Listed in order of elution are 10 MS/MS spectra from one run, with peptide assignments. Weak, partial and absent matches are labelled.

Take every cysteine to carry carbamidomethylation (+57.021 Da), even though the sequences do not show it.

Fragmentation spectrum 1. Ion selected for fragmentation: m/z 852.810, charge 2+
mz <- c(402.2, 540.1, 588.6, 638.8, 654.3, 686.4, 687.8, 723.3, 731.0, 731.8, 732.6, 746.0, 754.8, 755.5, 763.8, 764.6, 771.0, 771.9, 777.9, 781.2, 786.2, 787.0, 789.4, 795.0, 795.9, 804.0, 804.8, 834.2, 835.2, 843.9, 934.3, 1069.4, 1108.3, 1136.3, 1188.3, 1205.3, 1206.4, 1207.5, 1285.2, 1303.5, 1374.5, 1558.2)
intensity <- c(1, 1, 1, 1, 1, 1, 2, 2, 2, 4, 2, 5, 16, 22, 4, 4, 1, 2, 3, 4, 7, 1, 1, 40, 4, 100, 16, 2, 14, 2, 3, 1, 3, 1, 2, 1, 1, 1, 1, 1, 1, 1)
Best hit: GSGEAS[Phospho]SDSIDHS[Phospho]PAK (prob. 50%); else GSGEAS[Phospho]SDS[Phospho]IDHSPAK (prob. 20%); else GSGEASS[Phospho]DSIDHS[Phospho]PAK (prob. 15%); else something unlisted (prob. 15%)
The site of the modification is ambiguous.
Fragment matches (best match):
  804.0 parent-H3PO4++
  731.8 y14-H3PO4++
  781.2 y14++
  934.3 y8
  843.9 parent-H2O++
  731.0 b15-H3PO4++
  687.8 y12++

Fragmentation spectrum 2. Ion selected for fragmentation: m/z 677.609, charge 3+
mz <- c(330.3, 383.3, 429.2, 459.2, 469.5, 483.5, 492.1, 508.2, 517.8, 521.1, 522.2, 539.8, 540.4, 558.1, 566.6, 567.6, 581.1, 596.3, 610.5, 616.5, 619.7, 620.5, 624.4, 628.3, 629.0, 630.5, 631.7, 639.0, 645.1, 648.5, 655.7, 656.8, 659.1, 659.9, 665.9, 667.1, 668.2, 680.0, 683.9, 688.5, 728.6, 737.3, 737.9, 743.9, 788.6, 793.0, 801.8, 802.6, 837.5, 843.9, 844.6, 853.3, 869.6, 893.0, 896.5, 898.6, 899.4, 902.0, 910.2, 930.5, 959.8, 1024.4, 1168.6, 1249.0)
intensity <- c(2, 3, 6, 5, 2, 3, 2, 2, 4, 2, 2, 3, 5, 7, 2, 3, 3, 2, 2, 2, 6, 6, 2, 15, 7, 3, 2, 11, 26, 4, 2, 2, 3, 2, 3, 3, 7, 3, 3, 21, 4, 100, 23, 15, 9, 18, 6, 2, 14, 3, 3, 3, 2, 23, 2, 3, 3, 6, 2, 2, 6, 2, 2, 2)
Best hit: LDEAEPEDS[Phospho]GGS[Phospho]PGKVQR (prob. 99%)
Fragment matches:
  737.3 y13++
  645.1 parent-H3PO4+++
  893.0 y16-H2O++
  688.5 y13-H3PO4++ or y12++
  793.0 y14-H2O++
  837.5 y15++
  788.6 y15-H3PO4++
  558.1 b5
  902.0 y16++
  429.2 b4
  801.8 y14++
  517.8 y10-H3PO4++
  483.5 y9++
  624.4 y11++

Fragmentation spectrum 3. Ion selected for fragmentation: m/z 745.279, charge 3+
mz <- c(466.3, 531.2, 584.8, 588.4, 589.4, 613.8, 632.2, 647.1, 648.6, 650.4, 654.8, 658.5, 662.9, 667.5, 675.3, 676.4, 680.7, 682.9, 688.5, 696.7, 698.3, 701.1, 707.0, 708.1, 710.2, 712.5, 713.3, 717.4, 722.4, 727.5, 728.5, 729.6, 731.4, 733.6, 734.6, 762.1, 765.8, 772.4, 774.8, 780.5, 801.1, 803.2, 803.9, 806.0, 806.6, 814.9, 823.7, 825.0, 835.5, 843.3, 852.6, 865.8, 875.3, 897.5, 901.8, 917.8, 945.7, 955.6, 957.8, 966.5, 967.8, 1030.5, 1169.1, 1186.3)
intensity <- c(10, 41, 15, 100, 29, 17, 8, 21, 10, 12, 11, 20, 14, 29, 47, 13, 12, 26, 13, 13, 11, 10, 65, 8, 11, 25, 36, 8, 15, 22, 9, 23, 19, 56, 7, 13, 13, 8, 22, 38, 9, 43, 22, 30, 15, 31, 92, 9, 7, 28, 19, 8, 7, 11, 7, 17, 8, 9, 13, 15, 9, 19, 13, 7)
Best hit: RYSGDSDSSAS[Phospho]S[Phospho]AQSGPMGAR (prob. 10%); else RYS[Phospho]GDS[Phospho]DSSASSAQSGPMGAR (prob. 5%); else RYSGDS[Phospho]DSSASS[Phospho]AQSGPMGAR (prob. 5%); else RYSGDSDS[Phospho]SASS[Phospho]AQSGPMGAR (prob. 5%); else something unlisted (prob. 75%)
The site of the modification is ambiguous.
Fragment matches (best match):
  588.4 y6
  823.7 b15++
  675.3 y7
  803.2 y8 or b16-H3PO4++
  531.2 y5
  780.5 b14++
  814.9 b15-H2O++
  667.5 b13-H3PO4++
  589.4 y6 isotope
  774.8 b15-H3PO4++
  727.5 y14++
  731.4 b14-H3PO4++
  1030.5 b20++ or y20-H2O++
  966.5 b18++
  676.4 y7 isotope
  680.7 b12++
  945.7 b19-H3PO4++

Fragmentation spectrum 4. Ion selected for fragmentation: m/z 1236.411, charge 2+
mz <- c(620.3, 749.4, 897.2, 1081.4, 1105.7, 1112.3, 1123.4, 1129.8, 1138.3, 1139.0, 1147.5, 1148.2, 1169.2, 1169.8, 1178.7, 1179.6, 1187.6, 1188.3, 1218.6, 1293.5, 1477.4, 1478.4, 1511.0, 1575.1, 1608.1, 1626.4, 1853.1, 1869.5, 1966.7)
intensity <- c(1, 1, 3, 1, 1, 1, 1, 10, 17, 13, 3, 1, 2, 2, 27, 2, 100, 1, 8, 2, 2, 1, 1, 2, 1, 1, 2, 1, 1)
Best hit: [Acetyl]-MHGHGGYDS[Phospho]DFS[Phospho]DDEQGGGSSK (prob. 85%); else something unlisted (prob. 15%)
Fragment matches:
  1187.6 parent-H3PO4++
  897.2 b8
  1477.4 y14-H3PO4
  1081.4 b10-H3PO4
  620.3 y7
  1478.4 y14-H3PO4 isotope
  1869.5 y18-H3PO4

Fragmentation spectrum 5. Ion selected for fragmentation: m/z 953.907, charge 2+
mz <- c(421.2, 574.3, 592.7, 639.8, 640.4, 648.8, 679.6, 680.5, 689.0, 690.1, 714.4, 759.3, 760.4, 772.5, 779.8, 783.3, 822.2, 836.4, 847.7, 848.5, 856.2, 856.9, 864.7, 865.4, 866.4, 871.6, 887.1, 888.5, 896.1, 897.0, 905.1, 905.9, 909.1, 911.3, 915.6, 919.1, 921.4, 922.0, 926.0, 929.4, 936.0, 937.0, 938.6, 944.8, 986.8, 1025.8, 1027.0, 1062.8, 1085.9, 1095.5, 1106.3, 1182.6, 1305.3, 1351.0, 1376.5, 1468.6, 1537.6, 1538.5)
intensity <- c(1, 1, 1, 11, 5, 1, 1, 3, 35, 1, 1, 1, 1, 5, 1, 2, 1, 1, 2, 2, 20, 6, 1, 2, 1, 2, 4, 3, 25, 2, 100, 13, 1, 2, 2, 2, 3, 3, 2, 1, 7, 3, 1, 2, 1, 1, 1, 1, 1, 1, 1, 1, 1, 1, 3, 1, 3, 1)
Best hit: FSES[Phospho]PPSALQTSRS[Phospho]PR (prob. 85%); else something unlisted (prob. 15%)
Fragment matches:
  905.1 parent-H3PO4++
  689.0 y12++
  639.8 y12-H3PO4++
  772.5 y13++
  1537.6 b14-H3PO4
  1376.5 y12
  783.3 y6
  911.3 y7
  1538.5 b14-H3PO4 isotope

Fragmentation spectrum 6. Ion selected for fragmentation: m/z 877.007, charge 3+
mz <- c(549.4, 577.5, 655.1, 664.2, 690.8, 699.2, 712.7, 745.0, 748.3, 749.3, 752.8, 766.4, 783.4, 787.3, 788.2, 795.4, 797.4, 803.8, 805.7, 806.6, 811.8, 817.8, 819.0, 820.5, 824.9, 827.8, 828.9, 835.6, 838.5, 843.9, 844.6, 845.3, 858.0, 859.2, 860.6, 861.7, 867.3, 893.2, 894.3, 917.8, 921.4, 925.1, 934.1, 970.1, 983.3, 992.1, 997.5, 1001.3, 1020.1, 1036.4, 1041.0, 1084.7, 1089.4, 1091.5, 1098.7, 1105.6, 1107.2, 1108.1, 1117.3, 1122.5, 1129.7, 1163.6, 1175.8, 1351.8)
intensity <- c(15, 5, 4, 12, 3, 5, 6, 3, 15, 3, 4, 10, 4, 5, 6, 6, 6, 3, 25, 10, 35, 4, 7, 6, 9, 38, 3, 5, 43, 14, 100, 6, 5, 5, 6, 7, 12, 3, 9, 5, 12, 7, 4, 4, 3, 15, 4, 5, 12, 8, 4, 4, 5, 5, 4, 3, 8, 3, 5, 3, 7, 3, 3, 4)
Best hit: TCEGRLS[Phospho]VDS[Phospho]QEADSGLDSGTER (prob. 40%); else T[Phospho]CEGRLSVDS[Phospho]QEADSGLDSGTER (prob. 30%); else T[Phospho]CEGRLS[Phospho]VDSQEADSGLDSGTER (prob. 20%)
The site of the modification is ambiguous.
Fragment matches (best match):
  844.6 parent-H3PO4+++
  805.7 b14-H3PO4++
  748.3 b13-H3PO4++
  992.1 b18-H3PO4++
  549.4 y5 or b9++
  921.4 y9
  867.3 b7-NH3
  664.2 y6
  766.4 y14++
  1036.4 y10
  797.4 b13++
  712.7 b12-H3PO4++
  1091.5 y19++
  699.2 b6-H2O
  1041.0 b18++
  1163.6 b21++

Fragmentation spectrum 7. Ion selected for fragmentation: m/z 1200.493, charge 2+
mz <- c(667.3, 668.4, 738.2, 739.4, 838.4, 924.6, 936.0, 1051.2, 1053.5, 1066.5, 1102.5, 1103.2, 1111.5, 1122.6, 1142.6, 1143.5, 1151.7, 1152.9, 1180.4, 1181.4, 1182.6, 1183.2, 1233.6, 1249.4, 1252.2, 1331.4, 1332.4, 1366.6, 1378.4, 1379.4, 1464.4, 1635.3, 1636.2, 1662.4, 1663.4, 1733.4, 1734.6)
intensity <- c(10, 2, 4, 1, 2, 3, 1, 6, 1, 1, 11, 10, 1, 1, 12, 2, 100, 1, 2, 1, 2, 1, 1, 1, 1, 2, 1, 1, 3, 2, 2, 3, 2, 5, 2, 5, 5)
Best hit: GLEALRDT[Phospho]DES[Phospho]EGEAPGPSGPR (prob. 90%)
Fragment matches:
  1151.7 parent-H3PO4++
  667.3 y7
  1051.2 b9
  1733.4 b15
  924.6 y10
  1378.4 b12-H3PO4
  1180.4 b10
  1464.4 y14
  668.4 y7 isotope
  1379.4 b12-H3PO4 isotope
  838.4 b8-H3PO4
  1181.4 b10 isotope
  1249.4 b11-H3PO4

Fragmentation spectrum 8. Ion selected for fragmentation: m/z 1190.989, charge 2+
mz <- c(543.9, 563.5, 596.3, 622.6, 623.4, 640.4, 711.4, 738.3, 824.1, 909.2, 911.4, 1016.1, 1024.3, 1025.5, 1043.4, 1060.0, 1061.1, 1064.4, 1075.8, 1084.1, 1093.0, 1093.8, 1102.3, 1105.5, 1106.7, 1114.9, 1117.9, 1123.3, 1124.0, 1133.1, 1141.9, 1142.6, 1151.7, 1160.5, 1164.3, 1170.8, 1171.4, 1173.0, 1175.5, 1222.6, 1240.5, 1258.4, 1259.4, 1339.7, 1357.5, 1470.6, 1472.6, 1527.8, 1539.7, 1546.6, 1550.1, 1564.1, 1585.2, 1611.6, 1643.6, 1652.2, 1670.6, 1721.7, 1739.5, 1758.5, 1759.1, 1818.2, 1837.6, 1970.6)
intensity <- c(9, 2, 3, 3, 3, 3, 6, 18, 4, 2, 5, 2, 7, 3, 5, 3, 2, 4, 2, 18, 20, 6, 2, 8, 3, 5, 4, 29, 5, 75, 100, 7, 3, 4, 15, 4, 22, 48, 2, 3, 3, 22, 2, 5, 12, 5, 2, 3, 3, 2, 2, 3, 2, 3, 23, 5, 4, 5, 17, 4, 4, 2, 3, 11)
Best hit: RSS[Phospho]PDDGNDVSPYSLS[Phospho]PVSNK (prob. 75%); else RS[Phospho]SPDDGNDVSPYSLS[Phospho]PVSNK (prob. 20%)
The site of the modification is ambiguous.
Fragment matches (best match):
  1141.9 parent-H3PO4++
  1123.3 b10
  1643.6 y15
  1258.4 y11
  1171.4 y10
  738.3 b6
  1739.5 b16-H3PO4
  1357.5 y12
  1970.6 y18
  543.9 y5
  1105.5 b10-H2O
  1024.3 b9
  711.4 y6
  911.4 y8
  1470.6 b13
  1758.5 y16
  824.1 y7
  1670.6 b15
  1160.5 y11-H3PO4
  1837.6 b16
  640.4 b6-H3PO4
  1240.5 y11-H2O
  909.2 b8
  1472.6 y13

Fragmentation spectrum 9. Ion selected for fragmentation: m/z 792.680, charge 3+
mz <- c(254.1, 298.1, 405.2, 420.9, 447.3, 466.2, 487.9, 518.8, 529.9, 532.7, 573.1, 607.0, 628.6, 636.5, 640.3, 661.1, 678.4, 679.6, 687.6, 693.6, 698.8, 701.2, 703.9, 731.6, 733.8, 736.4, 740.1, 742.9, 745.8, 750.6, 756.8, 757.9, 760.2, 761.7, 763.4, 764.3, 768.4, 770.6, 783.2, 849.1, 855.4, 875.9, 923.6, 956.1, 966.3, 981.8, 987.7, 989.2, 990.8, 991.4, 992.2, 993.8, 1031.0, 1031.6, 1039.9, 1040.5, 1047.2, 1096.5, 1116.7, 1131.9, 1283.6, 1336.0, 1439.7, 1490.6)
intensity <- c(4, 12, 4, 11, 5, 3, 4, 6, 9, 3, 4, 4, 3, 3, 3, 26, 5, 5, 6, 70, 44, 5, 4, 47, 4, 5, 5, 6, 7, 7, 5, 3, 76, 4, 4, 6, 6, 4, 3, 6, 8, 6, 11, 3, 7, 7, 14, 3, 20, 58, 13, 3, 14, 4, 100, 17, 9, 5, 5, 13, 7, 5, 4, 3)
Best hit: IALPAPRGSGT[Phospho]AS[Phospho]DDEFENLR (prob. 50%); else IALPAPRGS[Phospho]GTAS[Phospho]DDEFENLR (prob. 35%); else IALPAPRGS[Phospho]GT[Phospho]ASDDEFENLR (prob. 10%)
The site of the modification is ambiguous.
Fragment matches (best match):
  1039.9 y18++
  760.2 parent-H3PO4+++
  693.6 y18+++
  991.4 y17++
  731.6 y19+++
  698.8 y19-H3PO4+++
  1031.0 y18-H2O++
  987.7 b18++
  1131.9 y20++
  298.1 b3
  923.6 b17++
  678.4 y5
  1096.5 y19++
  736.4 b15-H3PO4++
  956.1 y16++
  466.2 b5

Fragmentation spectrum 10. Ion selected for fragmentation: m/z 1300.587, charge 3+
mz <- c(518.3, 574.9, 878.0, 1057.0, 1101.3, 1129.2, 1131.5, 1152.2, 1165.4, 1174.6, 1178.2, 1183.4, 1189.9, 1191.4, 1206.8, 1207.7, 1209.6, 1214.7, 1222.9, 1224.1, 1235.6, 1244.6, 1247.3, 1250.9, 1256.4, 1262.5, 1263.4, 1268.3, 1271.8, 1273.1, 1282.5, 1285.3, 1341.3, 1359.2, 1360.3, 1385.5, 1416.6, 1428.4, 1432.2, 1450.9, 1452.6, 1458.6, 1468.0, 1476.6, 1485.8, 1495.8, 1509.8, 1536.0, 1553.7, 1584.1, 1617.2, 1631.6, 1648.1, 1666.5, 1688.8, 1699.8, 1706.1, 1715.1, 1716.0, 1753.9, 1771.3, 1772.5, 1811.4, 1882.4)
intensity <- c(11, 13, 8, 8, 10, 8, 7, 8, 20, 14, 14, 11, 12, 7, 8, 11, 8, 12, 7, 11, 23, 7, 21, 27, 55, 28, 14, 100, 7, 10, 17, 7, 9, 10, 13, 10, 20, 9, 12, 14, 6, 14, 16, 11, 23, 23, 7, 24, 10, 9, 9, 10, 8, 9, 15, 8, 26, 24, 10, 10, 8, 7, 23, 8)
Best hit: LASSLPQTLKEESTSAENMSLETLRNS[Phospho]S[Phospho]PEDLFD (prob. 80%); else something unlisted (prob. 20%)
Fragment matches:
  1268.3 parent-H3PO4+++
  1256.4 b33+++
  1715.1 y29++
  1485.8 b14
  1416.6 b26++
  1165.4 y9-H2O or b22-H2O++
  1450.9 b27-H3PO4++
  1183.4 y9
  1753.9 b31++
  1553.7 y12
  1359.2 b25++
  1631.6 b29++
  1666.5 y28++
  1617.2 y28-H3PO4++
  1209.6 y21-H3PO4++
  1771.3 y30++
  1129.2 y18++
  1206.8 y32-H3PO4+++
  878.0 b17-H2O++
  1131.5 b30+++
  1452.6 y11

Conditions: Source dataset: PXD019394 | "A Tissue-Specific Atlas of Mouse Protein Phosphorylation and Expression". Sampled organism(s): Mus musculus. Sample details: run type: fraction series; material: testis; extract: phosphopeptides, SCX-IMAC enrichment; fraction: 5. The peptides result from digestion with trypsin. Peptides were fragmented with CID and the spectra were recorded on LTQ Orbitrap. MS2 resolution: low (0.5 m/z tolerance).